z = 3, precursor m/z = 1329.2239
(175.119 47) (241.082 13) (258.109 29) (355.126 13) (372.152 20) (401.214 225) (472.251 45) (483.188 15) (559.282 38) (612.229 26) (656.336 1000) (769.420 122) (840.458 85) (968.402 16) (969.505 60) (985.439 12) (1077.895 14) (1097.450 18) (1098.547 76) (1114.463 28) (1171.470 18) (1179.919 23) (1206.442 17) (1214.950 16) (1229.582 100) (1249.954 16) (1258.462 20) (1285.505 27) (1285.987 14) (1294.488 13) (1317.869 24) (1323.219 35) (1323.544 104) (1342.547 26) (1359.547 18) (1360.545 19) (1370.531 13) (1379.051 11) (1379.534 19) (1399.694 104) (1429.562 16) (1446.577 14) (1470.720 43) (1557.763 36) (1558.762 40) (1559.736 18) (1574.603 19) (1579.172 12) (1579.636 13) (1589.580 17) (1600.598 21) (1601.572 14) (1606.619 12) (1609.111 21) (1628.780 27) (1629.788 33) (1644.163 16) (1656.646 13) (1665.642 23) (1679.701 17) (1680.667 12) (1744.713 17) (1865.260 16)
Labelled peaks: 175.119 (y1 +R), 401.214 (y3 +PE), 472.251 (y4 +A), 559.282 (y5 +S), 656.336 (y6 +P), 769.420 (y7 +L), 840.458 (y8 +A), 969.505 (y9 +E), 1098.547 (y10 +E), 1229.582 (y11 +M), 1399.694 (y13 +GL), 1470.720 (y14 +A), 1557.763 (y15 +S), 1628.780 (y16 +A), 1579.172 (y31++), 258.109 (b2 +QE), 372.152 (b3 +N), 985.439 (b8), 1114.463 (b9 +E), 1359.547 (b12 +GGM), 1446.577 (b13 +S), 1606.619 (b14 +C(+57.02)), 1214.950 (b23++), 1258.462 (b24++ +S), 1379.051 (b27++ +AGL), 1609.111 (b31++), 1665.642 (b32++ +L), 241.082 (b2-NH3), 355.126 (b3-NH3), 483.188 (b4-NH3), 612.229 (b5-NH3), 968.402 (b8-NH3), 1097.450 (b9-NH3), 1342.547 (b12-NH3), 1429.562 (b13-NH3), 1589.580 (b14-NH3), 1077.895 (b20-NH3++), 1206.442 (b23-NH3++), 1249.954 (b24-NH3++), 1370.531 (b27-NH3++), 1600.598 (b31-NH3++), 1656.646 (b32-H2O++), 1323.219 (p-H2O+++), 1323.544 (p-NH3+++), 1360.545 (b12 M+1), 1558.762 (y15 M+1), 1629.788 (y16 M+1)
Peptide: QENQEAEREGGMSC(+57.02)SC(+57.02)SSGSGEASAGLMEEALPSAPER (very strong, 99%)
Calculated monoisotopic mass: 3984.6466 Da
Precursor error: +0.8 ppm
Matched intensity: 91%
Source protein: Prolyl hydroxylase EGLN2 (EGLN2, Q96KS0)
Organism: Homo sapiens
Order not shown by the fragments: Q1-E2, Q4-E7, G10-M12, S15-E22, G26-L27, P36-E37

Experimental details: The sample comes from Homo sapiens. Protease: trypsin. Method used for fragmentation: HCD.